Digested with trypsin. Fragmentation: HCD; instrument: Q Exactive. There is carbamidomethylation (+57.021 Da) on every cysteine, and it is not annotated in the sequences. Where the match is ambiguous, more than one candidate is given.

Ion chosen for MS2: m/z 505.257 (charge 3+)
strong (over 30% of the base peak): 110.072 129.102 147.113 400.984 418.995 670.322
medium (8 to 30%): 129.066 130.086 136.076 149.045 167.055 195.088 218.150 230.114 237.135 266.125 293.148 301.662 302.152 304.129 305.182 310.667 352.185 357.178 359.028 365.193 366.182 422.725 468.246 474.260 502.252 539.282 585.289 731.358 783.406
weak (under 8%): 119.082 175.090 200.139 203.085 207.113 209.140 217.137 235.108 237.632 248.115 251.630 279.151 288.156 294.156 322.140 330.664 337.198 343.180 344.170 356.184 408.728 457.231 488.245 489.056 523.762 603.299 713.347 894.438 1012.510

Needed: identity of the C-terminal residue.
Lysine, i.e. K.

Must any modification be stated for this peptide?
No modification to report.

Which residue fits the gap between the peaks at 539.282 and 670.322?
The residue matching the gap of 131.040 is methionine (M), residue mass 131.040.

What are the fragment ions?
y1 +K (147.11), y2 +A (218.15), y3 +S (305.18), y4 +Y (468.25), y5 +A (539.28), y6 +M (670.32), y7 +I (783.41), y9 +TQ (1012.51), b2 +AG (129.07), b3 +H (266.13), b4 +V (365.19), b5 +H (502.25), b5 2+ (251.63), b6 +T (603.30), b6 2+ (302.15), b7 +Q (731.36), b7 2+ (366.18), b8 2+ +I (422.73), b9 2+ +M (488.25), b10 2+ +A (523.76), y1-H2O (129.10), y1-NH3 (130.09), y2-H2O (200.14), y3-NH3 (288.16), y8-NH3 (894.44), b3-H2O (248.12), b6-H2O (585.29), b6-H2O 2+ (293.15), b7-H2O (713.35), b7-H2O 2+ (357.18), a4 (337.20), a5 (474.26), int(MA-CO) (175.09), int(GH) (195.09), int(MA) (203.09), int(AY-CO) (207.11), int(HV-CO) (209.14), int(TQ) (230.11), int(AY) (235.11), int(HV) (237.14), int(GHV) (294.16), int(AYS-H2O) (304.13), int(AYS) (322.14), imm H (110.07), imm Y (136.08)

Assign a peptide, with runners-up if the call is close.
AGHVHTQIMAYSAK
Confidence in the match: 99%